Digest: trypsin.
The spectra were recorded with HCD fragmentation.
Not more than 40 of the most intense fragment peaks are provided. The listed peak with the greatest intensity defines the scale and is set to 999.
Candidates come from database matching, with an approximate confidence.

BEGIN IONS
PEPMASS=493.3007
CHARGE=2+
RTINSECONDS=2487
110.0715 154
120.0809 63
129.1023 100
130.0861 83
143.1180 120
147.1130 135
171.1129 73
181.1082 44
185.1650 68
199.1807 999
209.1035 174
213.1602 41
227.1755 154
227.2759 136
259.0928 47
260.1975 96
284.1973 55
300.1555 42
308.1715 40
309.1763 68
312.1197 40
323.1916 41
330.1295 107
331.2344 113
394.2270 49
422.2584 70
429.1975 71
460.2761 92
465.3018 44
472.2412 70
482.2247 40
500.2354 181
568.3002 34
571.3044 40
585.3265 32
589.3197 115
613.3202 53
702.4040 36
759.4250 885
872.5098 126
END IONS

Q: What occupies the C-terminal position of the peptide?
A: K, lysine.

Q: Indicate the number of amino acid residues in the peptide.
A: Peptide length = 9 residues.

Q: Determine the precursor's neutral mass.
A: In daltons, 984.587, from (m/z − 1.00728) × 2.

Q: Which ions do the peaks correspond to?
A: y1 +K at 147.11, y2 +L at 260.20, y3 +A at 331.23, y4 +E at 460.28, y5 +E at 589.32, y6 +I at 702.40, y7 +G at 759.43, y8 +I at 872.51, b2 +LI at 227.18, b3 +G at 284.20, y1-H2O at 129.10, y1-NH3 at 130.09, y5-H2O at 571.30, a2 at 199.18, int(IG-CO) at 143.12, int(IG) at 171.11, int(EE) at 259.09, int(GIE) at 300.16, int(EEA-H2O) at 312.12, int(EEA) at 330.13, int(GIEE) at 429.20

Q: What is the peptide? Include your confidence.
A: LIGIEEALK
P(correct): 99%

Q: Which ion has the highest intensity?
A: At m/z 199.1807: a2, corresponding to the first 2 residues (LI), charge 1+, minus CO.

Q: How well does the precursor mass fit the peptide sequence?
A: The calculated m/z comes out at 493.3001, for an error of +1.3 ppm.